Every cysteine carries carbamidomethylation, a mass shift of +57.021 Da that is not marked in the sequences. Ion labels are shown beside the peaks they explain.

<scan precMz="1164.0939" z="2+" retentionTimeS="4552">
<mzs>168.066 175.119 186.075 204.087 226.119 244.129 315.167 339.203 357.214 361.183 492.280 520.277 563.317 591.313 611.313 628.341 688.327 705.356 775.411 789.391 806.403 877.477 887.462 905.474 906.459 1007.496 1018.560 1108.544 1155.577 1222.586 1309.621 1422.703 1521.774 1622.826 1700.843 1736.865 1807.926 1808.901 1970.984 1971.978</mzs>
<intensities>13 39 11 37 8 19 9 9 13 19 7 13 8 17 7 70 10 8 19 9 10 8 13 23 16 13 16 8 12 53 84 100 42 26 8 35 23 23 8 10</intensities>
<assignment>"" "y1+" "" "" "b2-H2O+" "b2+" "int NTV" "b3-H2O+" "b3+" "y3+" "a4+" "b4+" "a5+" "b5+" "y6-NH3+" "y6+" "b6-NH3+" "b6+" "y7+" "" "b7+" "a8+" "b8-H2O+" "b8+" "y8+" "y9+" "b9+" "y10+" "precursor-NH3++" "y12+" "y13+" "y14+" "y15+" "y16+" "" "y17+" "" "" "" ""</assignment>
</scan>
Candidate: KDLYANTVLSGGTTMFPGIADR 99%
Chemical formula: C102H163N27O33S | Cleavages seen: 16 of 21 | Order not fixed by the main ion series: K1-D2, P17-I19, A20-D21

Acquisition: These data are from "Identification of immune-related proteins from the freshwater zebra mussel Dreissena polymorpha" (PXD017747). The biological source of the sample is Dreissena polymorpha. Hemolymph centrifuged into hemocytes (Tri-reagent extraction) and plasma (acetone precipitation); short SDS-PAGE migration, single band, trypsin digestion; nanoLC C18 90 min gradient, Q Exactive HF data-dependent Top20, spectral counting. The protease here was trypsin. Source instrument: Q Exactive HF.